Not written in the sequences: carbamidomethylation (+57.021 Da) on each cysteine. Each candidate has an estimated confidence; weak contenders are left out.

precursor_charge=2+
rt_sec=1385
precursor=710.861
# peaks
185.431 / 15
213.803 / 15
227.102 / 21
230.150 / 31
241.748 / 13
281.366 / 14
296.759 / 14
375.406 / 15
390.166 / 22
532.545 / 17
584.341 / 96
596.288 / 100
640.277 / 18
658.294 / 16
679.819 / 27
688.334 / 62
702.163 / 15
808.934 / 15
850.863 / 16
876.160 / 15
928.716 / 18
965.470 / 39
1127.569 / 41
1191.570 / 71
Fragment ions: 584.341 -> y6, 965.470 -> y9 +YAM[Oxidation], 1191.570 -> y11 +PE, 596.288 -> y11²⁺, 230.150 -> b2 +TK, 1127.569 -> y11-CH4SO, 227.102 -> internal-PE, 390.166 -> internal-PEY
Plausible peptides:
1) TKPEYAM[Oxidation]PPATAK (90%)
Calculated mass: 1419.7068 Da; Matched intensity: 58%; Cleavages seen: 3 of 12; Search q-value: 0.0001; From protein: GPI ethanolamine phosphate transferase 3-like protein (CTHT_0023260, G0S4R5); Position in protein: 378-390; Stretches of unproven order: T1-K2, P3-E4, Y5-M7, P8-K13

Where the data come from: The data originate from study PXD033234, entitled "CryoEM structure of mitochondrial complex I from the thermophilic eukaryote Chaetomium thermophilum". The sample comes from Thermochaetoides thermophila. Recorded for this sample: material: purified mitochondrial complex I. Digestion: trypsin. Acquired on Orbitrap Fusion Lumos with HCD.